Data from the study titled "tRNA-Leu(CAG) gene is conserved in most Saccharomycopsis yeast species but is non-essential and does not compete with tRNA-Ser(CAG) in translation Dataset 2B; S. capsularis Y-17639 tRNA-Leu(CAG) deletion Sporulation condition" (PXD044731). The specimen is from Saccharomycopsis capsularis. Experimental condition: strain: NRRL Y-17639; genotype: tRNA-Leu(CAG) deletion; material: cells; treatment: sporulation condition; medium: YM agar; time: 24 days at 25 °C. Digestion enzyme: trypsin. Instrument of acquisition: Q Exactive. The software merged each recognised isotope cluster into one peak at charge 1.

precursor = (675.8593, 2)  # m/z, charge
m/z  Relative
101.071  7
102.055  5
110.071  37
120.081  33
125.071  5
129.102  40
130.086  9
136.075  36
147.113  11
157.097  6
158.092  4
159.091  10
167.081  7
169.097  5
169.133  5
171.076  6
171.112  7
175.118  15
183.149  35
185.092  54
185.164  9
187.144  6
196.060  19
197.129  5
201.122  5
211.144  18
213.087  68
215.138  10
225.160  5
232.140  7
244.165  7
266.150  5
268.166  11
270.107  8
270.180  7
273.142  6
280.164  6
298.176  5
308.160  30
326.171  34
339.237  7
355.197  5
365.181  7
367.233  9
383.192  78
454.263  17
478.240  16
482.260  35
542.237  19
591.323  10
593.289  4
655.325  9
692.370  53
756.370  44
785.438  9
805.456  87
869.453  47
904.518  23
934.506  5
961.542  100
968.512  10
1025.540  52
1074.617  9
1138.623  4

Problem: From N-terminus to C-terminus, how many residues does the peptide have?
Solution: 12 residues in total.

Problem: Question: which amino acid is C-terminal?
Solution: Arginine [R].

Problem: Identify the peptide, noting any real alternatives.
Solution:
1) DPIGVITLYM[Oxidation]GR (99%)

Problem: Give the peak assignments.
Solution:
129.102 int. GV-CO
136.075 imm(Y)
157.097 int. GV
158.092 y1-NH3
171.112 int. IG
175.118 y1
183.149 int. PI-CO
185.092 a2
187.144 int. IT-CO
197.129 int. IT-H2O
211.144 int. PI
213.087 b2
215.138 int. IT
232.140 y2
268.166 int. PIG
270.180 int. IGV
298.176 a3
308.160 b3-H2O
326.171 b3
355.197 a4
365.181 b4-H2O
367.233 int. PIGV
383.192 b4
454.263 a5
478.240 y4-CH4SO
482.260 b5
542.237 y4
591.323 y5-CH4SO
655.325 y5
692.370 y6-CH4SO
756.370 y6
805.456 y7-CH4SO
869.453 y7
904.518 y8-CH4SO
961.542 y9-CH4SO
968.512 y8
1025.540 y9
1138.623 y10

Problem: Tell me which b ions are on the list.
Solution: b2, b3, b4 and b5.

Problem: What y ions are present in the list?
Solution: y1, y2, y4, y5, y6, y7, y8, y9 and y10.

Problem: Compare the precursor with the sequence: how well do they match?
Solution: The error is +2.0 ppm, given a calculated m/z of 675.8579.

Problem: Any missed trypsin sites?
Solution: No.